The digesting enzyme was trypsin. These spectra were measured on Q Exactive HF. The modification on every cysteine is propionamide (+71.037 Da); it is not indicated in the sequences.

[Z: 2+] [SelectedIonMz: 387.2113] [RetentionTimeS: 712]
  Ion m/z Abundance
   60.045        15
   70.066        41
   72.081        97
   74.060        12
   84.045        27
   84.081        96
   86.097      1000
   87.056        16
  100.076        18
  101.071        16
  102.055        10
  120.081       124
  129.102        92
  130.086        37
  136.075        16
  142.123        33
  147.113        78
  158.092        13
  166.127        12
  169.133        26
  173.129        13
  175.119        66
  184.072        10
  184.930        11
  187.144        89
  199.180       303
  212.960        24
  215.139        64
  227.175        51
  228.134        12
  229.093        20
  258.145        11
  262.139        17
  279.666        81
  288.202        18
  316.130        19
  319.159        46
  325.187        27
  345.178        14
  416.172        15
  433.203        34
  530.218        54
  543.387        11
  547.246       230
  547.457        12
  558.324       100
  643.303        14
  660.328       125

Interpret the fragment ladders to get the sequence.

The precursor is at m/z 387.2113, its charge is 2+, and its neutral mass is 772.408 Da.

y-ion ladder, read starting at the C-terminus, from H2O plus a proton (19.018):
y1 147.113: +128.095 = K
y2 262.139: +115.026 = D
y3 319.159: +57.020 = G
y4 433.203: +114.044 = N
y5 547.246: +114.043 = N
y6 660.328: +113.082 = L/I
Remainder from the last y ion to MH+: 113.09 = L/I

This spectrum was matched to LLNNGDK, which has a computed mass of 772.408 Da. Telling L from I takes more than these masses.

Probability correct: 0.99
Fragment annotation: 147.113 y1, 262.139 y2, 319.159 y3, 433.203 y4, 547.246 y5, 660.328 y6, 227.175 b2, 129.102 y1-H2O, 130.086 y1-NH3, 416.172 y4-NH3, 530.218 y5-NH3, 643.303 y6-NH3, 199.180 a2, 228.134 internal LN, 229.093 internal NN, 84.081 immonium K-NH3, 86.097 immonium L/I, 87.056 immonium N